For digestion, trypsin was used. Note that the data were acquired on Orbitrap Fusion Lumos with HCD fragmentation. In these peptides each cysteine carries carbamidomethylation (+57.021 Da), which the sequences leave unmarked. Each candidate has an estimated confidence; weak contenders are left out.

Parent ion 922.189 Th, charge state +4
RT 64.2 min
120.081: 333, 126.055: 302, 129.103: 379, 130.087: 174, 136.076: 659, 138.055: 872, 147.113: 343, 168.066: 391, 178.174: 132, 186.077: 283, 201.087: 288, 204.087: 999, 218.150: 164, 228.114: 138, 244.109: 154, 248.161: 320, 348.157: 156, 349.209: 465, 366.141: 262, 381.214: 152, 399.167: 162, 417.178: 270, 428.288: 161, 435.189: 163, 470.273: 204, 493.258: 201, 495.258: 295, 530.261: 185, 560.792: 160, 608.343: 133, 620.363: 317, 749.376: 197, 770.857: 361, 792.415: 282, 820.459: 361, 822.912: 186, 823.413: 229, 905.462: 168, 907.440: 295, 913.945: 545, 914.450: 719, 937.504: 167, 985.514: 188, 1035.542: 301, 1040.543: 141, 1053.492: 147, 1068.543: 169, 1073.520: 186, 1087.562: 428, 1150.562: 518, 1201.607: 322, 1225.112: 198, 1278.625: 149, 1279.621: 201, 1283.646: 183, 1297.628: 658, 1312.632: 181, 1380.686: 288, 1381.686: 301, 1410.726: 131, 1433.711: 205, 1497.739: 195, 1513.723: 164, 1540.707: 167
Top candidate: RAIEKGTNDYYNDPNGNHLTESQMTDLINYAK
Estimated confidence: strong
Not ruled out: n/a
Modified residues: none
Chemical formula: C157H241N45O56S
Calculated mass: 3684.7115 Da
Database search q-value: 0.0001
Observed mass: 3684.727 Da
Order not shown by the fragments: R1-E4, K5-D9, Y10-D13, P14-L19, T20-Q23, T25-L27
Fragment matches: 129.103 is y1-H2O, 130.087 is y1-NH3, 136.076 is Imm-Y, 147.113 is y1, 218.150 is y2, 381.214 is y3, 470.273 is b4, 493.258 is b9++, 495.258 is y4, 608.343 is y5, 770.857 is b13++, 937.504 is y8, 985.514 is b9, 1068.543 is y9, 1073.520 is y19++, 1513.723 is y13, 1540.707 is b13
Probably co-isolated: EAFSLFDKDGDGTITTK (2+), giving 201.087 is b2, 248.161 is y2, 348.157 is b3, 349.209 is y3, 435.189 is b4, 620.363 is y6, 792.415 is y8, 907.440 is y9, 1035.542 is y10, 1053.492 is b9, 1150.562 is y11, 1297.628 is y12, 1497.739 is y14